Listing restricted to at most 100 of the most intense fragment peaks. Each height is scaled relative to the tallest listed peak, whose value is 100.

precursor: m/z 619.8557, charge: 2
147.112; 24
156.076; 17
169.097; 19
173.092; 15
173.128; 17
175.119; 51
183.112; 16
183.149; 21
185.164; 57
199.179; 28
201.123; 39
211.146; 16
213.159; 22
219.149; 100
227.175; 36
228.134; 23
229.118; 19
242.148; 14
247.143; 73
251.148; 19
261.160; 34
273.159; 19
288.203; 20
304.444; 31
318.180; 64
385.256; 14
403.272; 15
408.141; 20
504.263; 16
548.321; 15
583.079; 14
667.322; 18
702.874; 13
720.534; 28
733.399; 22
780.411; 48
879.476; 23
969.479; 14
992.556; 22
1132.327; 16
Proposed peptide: FVLVLYDEIK
Conf.: 50%
Could also be: FVLVLYDELK 50%
Precursor neutral mass: 1237.697 Da
Matched peaks for the first candidate:
ion	m/z
y1	147.112
a2	219.149
b2	247.143
y4	504.263
y5	667.322
y6	780.411
y7	879.476
y8	992.556

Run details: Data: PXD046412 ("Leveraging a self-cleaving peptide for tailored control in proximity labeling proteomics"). Sample organism: Homo sapiens. The sample: material: cells; extract: streptavidin pull-down of biotinylated proteins. The protein sample was treated with trypsin for digestion. These spectra were measured on Q Exactive HF. The peak lists were processed by MaxQuant, which moves fragments of known charge to their 1+ m/z.